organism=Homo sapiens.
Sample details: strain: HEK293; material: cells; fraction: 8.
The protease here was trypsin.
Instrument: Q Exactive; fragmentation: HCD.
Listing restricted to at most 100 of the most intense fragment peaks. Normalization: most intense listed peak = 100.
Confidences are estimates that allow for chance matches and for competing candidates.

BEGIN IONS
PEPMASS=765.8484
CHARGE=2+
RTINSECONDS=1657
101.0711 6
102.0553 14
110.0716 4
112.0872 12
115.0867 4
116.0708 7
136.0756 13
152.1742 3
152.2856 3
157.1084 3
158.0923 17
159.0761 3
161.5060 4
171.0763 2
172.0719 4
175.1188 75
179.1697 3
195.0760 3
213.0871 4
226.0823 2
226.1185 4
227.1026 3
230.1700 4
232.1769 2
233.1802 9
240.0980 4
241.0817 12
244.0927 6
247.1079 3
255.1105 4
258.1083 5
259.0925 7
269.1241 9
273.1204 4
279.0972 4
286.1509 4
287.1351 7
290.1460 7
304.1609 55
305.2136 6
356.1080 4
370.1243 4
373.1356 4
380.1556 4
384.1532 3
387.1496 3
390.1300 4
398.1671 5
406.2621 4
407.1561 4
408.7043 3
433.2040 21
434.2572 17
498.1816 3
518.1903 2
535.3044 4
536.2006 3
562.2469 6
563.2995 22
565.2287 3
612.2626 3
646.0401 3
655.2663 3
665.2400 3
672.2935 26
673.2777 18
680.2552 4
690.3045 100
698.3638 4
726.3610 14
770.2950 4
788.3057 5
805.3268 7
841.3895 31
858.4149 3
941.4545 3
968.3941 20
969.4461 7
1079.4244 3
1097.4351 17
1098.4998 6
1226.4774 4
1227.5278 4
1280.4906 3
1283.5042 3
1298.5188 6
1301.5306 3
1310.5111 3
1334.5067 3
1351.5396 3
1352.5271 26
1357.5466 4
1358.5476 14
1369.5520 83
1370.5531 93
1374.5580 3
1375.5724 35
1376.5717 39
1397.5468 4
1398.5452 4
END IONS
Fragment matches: 175.1188 y1, 304.1609 y2, 433.2040 y3, 562.2469 y4, 690.3045 y5, 805.3268 y6, 968.3941 y7, 1097.4351 y8, 434.2572 b1, 563.2995 b2, 726.3610 b3, 841.3895 b4, 969.4461 b5, 1098.4998 b6, 1227.5278 b7, 157.1084 y1-H2O, 158.0923 y1-NH3, 286.1509 y2-H2O, 287.1351 y2-NH3, 672.2935 y5-H2O, 673.2777 y5-NH3, 788.3057 y6-NH3, 1079.4244 y8-H2O, 406.2621 a1, 535.3044 a2, 698.3638 a3, 941.4545 a5, 240.0980 int. QE-H2O, 241.0817 int. EE-H2O, 244.0927 int. DQ, 258.1083 int. QE, 259.0925 int. EE, 279.0972 int. YD, 373.1356 int. DQE, 387.1496 int. QEE, 407.1561 int. YDQ, 536.2006 int. EYDQ, 101.0711 Imm-Q, 102.0553 Imm-E, 112.0872 Imm-R-NH3, 136.0756 Imm-Y, 305.2136 whole tag
Assignment: (+304.21)-EEYDQEEER [secure]
Mods: a TMTpro tag on the N-terminus
Formula: C57[13C]7H96N14[15N]2O27
Calculated monoisotopic mass: 1529.6806 Da
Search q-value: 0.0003
Stretches of unproven order: none